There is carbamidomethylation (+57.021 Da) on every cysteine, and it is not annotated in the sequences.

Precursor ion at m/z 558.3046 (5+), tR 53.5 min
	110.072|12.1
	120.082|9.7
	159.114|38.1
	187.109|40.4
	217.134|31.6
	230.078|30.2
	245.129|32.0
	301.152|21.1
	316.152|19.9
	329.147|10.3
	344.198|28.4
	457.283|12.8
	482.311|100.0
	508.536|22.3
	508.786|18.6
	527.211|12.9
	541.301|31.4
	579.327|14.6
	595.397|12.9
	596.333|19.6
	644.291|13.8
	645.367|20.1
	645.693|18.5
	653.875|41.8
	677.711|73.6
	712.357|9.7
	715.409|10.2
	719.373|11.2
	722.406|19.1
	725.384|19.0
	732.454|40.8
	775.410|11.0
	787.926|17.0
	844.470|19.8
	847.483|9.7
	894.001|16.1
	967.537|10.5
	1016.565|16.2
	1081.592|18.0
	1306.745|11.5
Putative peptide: GGDVSVELPFVLMHPKPHDHIPLPR
Match probability: 99%
Modifications: none
Formula: C128H199N35O33S
Theoretical neutral mass: 2786.4690 Da
Precursor error: +6.3 ppm
From protein: Beta-arrestin-2 (ARRB2, P32121)
Residues: 333-357
Species: Homo sapiens
Observed mass: 2786.487 Da
Residues whose order the peaks leave open: G1-D3, S5-E7, P15-K16, P17-H18, P22-R25
Marked peaks:
	110.072|12.1 "imm H"
	120.082|9.7 "imm F"
	159.114|38.1 "int(VS-CO)"
	187.109|40.4 "int(VS)"
	217.134|31.6 "int(PF-CO)"
	230.078|30.2 "b3"
	245.129|32.0 "int(PF)"
	301.152|21.1 "a4"
	316.152|19.9 "int(SVE)"
	329.147|10.3 "b4"
	344.198|28.4 "int(PFV)"
	457.283|12.8 "int(LPFV)"
	482.311|100.0 "y4"
	508.536|22.3 "?"
	508.786|18.6 "?"
	527.211|12.9 "?"
	541.301|31.4 "y9++"
	579.327|14.6 "?"
	595.397|12.9 "y5"
	596.333|19.6 "y15+++"
	644.291|13.8 "b7"
	645.367|20.1 "y16+++"
	645.693|18.5 "?"
	653.875|41.8 "y11++"
	677.711|73.6 "y17+++"
	712.357|9.7 "int(PKPHDH)"
	715.409|10.2 "y18+++"
	719.373|11.2 "?"
	722.406|19.1 "y12++"
	725.384|19.0 "int(PFVLMH)"
	732.454|40.8 "y6"
	775.410|11.0 "?"
	787.926|17.0 "y13++"
	844.470|19.8 "y14++"
	847.483|9.7 "y7"
	894.001|16.1 "y15++"
	967.537|10.5 "y16++"
	1016.565|16.2 "?"
	1081.592|18.0 "y9"
	1306.745|11.5 "y11"

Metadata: In terms of species, the sample is from Homo sapiens. The enzyme used for digestion was trypsin. Dissociation method: HCD.